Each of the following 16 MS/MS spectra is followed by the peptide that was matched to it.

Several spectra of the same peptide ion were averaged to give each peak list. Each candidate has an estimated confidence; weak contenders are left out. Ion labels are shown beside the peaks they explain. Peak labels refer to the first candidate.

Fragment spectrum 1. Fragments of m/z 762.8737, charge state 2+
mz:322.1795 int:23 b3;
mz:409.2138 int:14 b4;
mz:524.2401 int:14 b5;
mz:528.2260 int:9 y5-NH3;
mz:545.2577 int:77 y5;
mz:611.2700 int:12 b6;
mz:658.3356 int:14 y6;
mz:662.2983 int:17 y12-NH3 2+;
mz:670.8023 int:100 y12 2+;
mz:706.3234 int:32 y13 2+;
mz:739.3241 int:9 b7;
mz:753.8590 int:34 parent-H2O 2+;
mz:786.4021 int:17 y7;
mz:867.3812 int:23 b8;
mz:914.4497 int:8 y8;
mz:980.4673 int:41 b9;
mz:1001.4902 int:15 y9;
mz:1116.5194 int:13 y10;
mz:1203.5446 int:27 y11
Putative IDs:
  IAHSDSQQIPSGER | 99%
Share of listed intensity explained: 100%
Backbone bonds with an ion: 9 of 13

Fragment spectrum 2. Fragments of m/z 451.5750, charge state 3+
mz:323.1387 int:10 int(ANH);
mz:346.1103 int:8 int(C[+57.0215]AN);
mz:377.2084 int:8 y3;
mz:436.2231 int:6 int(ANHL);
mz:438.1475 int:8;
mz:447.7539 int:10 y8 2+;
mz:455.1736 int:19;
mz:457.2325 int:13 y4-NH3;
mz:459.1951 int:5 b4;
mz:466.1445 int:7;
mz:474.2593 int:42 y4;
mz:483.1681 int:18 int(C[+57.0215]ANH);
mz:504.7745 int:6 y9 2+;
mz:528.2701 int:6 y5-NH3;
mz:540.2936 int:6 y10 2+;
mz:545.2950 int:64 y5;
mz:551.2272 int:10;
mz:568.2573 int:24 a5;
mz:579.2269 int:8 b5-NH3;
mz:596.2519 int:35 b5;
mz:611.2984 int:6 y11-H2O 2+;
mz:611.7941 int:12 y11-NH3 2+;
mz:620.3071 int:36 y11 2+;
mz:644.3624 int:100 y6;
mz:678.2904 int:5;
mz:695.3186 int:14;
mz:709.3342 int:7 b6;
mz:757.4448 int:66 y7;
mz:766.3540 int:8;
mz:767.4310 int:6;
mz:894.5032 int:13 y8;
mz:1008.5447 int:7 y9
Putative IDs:
  IC[+57.0215]ANHLVAPTTR | 99%
Share of listed intensity explained: 87%
Backbone bonds with an ion: 9 of 11

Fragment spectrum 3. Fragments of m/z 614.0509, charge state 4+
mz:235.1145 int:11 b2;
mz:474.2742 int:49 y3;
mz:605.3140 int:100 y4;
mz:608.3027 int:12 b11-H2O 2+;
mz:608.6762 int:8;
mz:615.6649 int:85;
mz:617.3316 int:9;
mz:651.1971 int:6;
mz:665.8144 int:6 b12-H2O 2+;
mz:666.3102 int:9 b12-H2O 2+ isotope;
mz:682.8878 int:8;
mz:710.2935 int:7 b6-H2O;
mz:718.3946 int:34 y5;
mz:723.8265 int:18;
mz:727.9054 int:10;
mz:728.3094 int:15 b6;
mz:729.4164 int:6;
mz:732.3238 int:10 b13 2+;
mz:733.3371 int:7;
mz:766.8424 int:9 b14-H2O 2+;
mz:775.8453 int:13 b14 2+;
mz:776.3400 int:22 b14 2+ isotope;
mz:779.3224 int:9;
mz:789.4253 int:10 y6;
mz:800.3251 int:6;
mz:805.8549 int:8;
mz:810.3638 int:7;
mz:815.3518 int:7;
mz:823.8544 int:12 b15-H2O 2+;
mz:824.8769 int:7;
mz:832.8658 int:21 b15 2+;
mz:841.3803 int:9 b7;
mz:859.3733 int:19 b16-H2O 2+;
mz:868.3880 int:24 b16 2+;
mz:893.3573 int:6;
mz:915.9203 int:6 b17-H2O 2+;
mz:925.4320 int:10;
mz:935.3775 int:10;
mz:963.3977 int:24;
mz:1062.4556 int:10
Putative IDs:
  HPWYSGLAALHDDSNALMWLR | 99%
Share of listed intensity explained: 60%
Backbone bonds with an ion: 9 of 20

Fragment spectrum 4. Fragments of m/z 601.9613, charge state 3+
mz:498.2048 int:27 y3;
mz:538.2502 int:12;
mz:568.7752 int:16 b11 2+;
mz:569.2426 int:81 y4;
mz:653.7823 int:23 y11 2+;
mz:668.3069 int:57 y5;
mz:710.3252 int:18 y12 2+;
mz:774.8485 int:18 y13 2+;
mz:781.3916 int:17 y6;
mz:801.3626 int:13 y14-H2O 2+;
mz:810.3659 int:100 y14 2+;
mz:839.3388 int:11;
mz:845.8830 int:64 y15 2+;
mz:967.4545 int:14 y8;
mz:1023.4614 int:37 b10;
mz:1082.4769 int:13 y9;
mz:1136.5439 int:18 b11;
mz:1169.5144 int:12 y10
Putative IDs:
  LAAELHSN[+0.9840]GELVAC[+57.0215]YR | 99%
Share of listed intensity explained: 96%
Backbone bonds with an ion: 12 of 15

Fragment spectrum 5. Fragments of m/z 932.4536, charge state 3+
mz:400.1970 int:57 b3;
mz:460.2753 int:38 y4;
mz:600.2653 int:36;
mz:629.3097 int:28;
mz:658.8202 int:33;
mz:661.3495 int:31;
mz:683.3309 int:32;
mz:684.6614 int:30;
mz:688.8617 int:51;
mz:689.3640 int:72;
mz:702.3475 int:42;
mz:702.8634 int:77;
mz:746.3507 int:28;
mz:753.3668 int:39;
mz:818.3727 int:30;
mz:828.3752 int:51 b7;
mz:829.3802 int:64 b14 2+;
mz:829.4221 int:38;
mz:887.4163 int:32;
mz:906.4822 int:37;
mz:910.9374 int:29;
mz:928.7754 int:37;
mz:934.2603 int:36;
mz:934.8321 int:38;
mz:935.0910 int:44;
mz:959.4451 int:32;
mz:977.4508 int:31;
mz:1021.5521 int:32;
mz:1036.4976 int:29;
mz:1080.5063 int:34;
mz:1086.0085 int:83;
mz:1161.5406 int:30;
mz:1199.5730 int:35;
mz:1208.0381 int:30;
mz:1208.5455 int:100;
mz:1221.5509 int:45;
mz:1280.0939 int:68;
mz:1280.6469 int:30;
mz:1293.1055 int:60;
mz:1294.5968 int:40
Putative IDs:
  HVYWGNAFPLYGHDYSSVLEAIEK | 90%
Share of listed intensity explained: 12%
Backbone bonds with an ion: 4 of 23

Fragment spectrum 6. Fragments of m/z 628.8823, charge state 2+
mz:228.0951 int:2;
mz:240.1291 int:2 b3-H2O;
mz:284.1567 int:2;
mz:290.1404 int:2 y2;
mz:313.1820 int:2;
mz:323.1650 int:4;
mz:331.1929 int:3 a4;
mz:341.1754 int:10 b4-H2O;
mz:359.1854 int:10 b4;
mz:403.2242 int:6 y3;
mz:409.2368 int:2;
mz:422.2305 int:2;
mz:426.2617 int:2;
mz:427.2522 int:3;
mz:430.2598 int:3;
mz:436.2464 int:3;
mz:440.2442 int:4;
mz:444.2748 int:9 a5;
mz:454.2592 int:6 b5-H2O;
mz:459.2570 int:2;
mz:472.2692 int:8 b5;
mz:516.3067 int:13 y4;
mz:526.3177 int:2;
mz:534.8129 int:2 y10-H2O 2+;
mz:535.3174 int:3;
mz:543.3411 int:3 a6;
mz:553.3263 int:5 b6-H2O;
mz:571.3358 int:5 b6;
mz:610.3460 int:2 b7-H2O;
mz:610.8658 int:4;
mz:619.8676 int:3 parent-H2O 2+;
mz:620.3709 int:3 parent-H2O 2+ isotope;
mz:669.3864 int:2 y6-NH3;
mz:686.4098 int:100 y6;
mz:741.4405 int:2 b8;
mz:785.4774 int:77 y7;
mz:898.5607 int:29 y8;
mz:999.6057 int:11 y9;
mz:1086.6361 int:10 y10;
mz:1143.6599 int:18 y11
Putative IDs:
  IGSTLVGLLLDR | 99%
Share of listed intensity explained: 90%
Backbone bonds with an ion: 9 of 11

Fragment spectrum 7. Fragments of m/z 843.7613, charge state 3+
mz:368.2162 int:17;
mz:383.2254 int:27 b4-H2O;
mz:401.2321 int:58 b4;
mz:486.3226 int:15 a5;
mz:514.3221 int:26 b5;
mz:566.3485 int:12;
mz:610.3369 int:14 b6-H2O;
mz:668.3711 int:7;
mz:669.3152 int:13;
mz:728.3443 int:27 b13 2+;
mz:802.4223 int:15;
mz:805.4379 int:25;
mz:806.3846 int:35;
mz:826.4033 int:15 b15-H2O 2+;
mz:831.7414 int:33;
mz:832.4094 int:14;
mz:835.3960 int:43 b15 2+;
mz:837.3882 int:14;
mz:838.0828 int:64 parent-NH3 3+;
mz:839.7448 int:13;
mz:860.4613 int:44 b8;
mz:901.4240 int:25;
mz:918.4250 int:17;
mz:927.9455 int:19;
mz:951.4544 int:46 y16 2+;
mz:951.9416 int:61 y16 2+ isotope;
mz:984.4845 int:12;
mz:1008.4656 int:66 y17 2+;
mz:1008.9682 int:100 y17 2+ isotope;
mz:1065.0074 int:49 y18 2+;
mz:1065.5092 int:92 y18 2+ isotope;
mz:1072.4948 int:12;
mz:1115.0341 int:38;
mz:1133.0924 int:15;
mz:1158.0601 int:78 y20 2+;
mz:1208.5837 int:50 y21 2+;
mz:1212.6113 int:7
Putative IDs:
  ITSVLNTMSEELHDVPLFFSLH | 90%
Share of listed intensity explained: 72%
Backbone bonds with an ion: 8 of 21

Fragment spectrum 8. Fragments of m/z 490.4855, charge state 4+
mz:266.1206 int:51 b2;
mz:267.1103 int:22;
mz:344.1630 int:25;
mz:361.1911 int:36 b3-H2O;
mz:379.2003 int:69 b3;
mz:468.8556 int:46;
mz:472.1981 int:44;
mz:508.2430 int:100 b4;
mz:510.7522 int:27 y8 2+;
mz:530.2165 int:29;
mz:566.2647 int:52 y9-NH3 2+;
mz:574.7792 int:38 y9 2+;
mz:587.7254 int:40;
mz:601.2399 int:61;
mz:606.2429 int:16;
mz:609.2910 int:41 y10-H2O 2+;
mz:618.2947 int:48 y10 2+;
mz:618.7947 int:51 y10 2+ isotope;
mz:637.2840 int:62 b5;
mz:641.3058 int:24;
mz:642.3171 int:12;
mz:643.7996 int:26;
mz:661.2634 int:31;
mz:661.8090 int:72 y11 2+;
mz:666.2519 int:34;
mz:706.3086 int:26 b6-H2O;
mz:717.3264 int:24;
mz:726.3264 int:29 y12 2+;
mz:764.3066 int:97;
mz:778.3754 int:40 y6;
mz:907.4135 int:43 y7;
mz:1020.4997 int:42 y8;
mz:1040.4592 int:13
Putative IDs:
  HQLEESSQIEHDELHK | 99%
Share of listed intensity explained: 60%
Backbone bonds with an ion: 9 of 15

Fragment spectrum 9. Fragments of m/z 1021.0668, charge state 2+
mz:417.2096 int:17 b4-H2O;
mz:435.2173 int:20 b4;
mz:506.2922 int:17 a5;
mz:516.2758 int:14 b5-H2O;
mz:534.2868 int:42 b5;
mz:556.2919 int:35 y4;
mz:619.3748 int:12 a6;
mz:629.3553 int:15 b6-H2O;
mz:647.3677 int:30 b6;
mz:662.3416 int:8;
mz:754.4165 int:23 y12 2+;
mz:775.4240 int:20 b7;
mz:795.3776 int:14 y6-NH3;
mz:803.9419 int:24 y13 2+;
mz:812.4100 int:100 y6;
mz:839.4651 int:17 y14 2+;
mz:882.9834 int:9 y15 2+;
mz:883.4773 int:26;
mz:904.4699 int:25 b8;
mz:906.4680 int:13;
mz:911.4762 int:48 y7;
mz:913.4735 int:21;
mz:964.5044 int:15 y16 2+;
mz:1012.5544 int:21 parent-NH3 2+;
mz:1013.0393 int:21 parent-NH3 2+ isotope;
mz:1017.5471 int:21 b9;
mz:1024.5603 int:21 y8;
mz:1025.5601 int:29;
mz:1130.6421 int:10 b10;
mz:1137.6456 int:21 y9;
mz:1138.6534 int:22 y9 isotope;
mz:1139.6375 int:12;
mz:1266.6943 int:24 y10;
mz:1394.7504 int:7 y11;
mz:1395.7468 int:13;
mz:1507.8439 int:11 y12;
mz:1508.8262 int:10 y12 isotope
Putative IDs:
  IYSAVLQELLVQQHLMR | 99%
Share of listed intensity explained: 85%
Backbone bonds with an ion: 12 of 16

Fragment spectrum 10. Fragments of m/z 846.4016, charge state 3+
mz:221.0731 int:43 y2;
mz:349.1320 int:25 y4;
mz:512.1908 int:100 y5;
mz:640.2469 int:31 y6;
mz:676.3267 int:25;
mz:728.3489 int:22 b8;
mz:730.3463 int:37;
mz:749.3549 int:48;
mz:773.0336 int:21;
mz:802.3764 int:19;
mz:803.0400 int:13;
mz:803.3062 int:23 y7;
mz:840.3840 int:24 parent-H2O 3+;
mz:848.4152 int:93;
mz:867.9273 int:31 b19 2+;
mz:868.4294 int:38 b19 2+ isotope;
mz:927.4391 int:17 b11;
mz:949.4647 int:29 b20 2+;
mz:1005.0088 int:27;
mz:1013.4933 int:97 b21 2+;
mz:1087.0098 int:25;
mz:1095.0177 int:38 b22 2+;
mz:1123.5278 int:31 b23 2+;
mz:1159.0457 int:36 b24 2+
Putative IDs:
  LANDGSGIGAALLAASHSQYQYGASD | 90%
Share of listed intensity explained: 66%
Backbone bonds with an ion: 8 of 25

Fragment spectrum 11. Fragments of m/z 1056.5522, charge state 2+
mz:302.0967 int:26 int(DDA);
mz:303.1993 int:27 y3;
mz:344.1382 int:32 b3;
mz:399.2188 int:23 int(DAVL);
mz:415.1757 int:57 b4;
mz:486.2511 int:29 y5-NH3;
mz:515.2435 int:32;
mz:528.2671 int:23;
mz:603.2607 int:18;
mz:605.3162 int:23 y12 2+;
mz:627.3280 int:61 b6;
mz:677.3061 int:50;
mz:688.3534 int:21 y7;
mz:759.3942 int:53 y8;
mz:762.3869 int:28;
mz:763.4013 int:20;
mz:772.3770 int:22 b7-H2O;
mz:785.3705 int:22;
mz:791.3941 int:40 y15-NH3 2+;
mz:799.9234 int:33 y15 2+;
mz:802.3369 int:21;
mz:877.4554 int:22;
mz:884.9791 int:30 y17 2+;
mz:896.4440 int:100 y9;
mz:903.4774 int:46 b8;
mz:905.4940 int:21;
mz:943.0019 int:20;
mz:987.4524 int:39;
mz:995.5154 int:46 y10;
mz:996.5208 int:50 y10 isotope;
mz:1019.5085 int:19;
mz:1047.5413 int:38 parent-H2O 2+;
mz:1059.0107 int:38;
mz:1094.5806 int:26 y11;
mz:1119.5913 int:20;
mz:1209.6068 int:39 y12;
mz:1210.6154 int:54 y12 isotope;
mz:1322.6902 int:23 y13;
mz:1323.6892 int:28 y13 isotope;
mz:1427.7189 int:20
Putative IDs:
  LDDAVLYIDVVHANAAEGVK | 99%
Share of listed intensity explained: 69%
Backbone bonds with an ion: 12 of 19

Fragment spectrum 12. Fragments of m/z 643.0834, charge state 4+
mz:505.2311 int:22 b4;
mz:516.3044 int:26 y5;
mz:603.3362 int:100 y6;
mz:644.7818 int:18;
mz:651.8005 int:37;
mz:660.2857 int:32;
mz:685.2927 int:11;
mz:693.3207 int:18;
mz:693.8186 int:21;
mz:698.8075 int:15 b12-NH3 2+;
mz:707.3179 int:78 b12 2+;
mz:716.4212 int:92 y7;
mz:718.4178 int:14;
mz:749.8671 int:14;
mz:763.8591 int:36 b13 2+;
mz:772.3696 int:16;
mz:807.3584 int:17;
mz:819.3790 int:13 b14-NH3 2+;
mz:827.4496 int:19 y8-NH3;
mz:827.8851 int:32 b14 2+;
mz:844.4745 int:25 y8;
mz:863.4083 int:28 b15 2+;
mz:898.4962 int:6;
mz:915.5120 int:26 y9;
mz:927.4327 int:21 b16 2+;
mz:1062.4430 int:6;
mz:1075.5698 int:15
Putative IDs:
  KFNDLSTNHNNQLQAQISGLQAK | 90%
Share of listed intensity explained: 70%
Backbone bonds with an ion: 8 of 22

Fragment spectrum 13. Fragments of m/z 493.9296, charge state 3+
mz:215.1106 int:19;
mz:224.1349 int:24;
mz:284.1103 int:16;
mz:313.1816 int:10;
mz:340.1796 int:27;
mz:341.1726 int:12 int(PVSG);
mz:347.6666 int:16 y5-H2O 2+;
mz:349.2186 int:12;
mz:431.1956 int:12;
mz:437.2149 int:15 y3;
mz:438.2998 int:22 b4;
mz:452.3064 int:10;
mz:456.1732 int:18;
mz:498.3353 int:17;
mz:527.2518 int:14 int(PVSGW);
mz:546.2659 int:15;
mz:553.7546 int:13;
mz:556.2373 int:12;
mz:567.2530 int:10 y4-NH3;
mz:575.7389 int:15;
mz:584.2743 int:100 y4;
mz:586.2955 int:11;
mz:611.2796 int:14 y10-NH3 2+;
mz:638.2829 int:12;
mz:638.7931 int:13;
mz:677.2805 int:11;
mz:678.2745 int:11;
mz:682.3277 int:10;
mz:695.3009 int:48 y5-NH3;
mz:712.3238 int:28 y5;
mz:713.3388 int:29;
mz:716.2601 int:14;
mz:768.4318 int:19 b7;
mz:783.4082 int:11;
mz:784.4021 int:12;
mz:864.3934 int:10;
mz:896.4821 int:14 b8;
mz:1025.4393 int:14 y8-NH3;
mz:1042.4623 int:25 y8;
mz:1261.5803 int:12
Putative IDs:
  IKPVSGWQFFDR | 90%
Share of listed intensity explained: 48%
Backbone bonds with an ion: 4 of 11

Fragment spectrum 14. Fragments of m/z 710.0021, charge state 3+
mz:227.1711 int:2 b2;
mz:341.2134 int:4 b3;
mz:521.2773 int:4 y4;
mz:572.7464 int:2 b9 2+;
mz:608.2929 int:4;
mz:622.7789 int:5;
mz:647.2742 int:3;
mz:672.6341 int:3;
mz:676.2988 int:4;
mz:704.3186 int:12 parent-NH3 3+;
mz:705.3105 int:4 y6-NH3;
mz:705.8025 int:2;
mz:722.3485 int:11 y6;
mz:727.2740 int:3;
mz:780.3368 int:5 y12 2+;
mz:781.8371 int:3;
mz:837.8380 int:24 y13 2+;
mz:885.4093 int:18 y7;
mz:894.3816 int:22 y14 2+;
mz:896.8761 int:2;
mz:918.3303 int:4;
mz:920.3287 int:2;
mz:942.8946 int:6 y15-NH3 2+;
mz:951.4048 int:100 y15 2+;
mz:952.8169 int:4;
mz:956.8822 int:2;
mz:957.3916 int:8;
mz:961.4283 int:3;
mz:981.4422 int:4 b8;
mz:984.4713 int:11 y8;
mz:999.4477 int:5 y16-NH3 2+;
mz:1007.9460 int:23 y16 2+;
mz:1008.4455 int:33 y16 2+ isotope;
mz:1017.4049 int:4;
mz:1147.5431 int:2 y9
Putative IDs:
  ILNLDC[+57.0215]DHYVYNSQAFR | 99%
Share of listed intensity explained: 84%
Backbone bonds with an ion: 10 of 16

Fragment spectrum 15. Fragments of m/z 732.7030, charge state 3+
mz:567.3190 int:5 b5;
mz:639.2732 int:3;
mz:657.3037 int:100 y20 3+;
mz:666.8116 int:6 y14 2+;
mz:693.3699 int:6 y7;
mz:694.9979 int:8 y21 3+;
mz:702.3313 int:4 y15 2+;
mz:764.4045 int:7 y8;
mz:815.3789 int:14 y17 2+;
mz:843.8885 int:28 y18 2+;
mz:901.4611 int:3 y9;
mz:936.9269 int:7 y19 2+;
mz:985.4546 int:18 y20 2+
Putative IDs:
  ILPWGPEAN[+0.9840]SSAAHAGGPHAVR | 90%
Share of listed intensity explained: 99%
Backbone bonds with an ion: 10 of 21

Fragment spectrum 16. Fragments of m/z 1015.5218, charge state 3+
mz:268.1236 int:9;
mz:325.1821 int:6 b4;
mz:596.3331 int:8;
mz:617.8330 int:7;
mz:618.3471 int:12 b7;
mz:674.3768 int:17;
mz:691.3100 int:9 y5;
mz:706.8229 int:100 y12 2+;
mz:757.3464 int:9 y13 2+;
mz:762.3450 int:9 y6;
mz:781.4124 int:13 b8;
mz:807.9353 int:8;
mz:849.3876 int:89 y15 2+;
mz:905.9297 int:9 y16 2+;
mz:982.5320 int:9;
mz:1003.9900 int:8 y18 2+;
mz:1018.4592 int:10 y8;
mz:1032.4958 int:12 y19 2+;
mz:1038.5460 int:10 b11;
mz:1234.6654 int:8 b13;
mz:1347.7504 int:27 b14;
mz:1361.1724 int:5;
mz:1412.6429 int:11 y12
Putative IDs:
  GVPAPPVYSIGPVIPSTPPAEQQAQEC[+57.0215]VR | 90%
Share of listed intensity explained: 85%
Backbone bonds with an ion: 12 of 28

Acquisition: The biological source of the sample is Zea mays. The data were collected using CID fragmentation.